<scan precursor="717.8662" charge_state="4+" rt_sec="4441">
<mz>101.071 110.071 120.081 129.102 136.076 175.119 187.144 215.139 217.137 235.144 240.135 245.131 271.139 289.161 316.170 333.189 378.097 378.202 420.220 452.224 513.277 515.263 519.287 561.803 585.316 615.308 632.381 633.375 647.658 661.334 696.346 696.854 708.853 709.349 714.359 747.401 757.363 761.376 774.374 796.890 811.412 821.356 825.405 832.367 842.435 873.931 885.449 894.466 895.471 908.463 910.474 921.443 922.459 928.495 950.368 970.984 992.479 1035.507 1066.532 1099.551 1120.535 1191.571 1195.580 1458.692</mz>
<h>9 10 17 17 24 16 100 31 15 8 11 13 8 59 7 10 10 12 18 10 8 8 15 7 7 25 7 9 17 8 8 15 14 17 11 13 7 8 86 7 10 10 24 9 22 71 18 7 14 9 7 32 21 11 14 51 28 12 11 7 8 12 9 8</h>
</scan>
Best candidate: TIYVGHKEPPPGAEAYIPQRYPDNR
Estimated confidence: secure, 99%
Formula: C130H194N36O38
Precursor error: +0.1 ppm
Share of listed intensity explained: 55%
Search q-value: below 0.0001
Identified fragments:
y1 +R	175.12
y2 +N	289.16
y10++	661.33
y11++ +A	696.85
y12++ +E	761.38
y13++ +A	796.89
y14++ +G	825.41
y15++ +P	873.93
y16++ +P	922.46
y16+++	615.31
y17++ +P	970.98
y17+++	647.66
y18++ +E	1035.51
y19++ +K	1099.55
y23+++	885.45
b2 +TI	215.14
b3 +Y	378.20
b8	928.50
b9++ +P	513.28
b10++ +P	561.80
b8-H2O	910.47
a2	187.14
PPPGA internal	420.22
GHKE internal	452.22
PQRYPD internal	757.36
Q immonium	101.07
H immonium	110.07
Y immonium	136.08

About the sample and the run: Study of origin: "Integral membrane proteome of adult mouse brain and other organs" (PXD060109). organism=Mus musculus. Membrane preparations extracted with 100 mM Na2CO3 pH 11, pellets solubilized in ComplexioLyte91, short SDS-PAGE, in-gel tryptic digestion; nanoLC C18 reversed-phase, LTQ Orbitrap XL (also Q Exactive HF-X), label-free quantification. Recorded for this sample: genotype: wild type; material: kidney; extract: integral membrane fraction (carbonate-extracted); time: adult. Digestion protease: trypsin.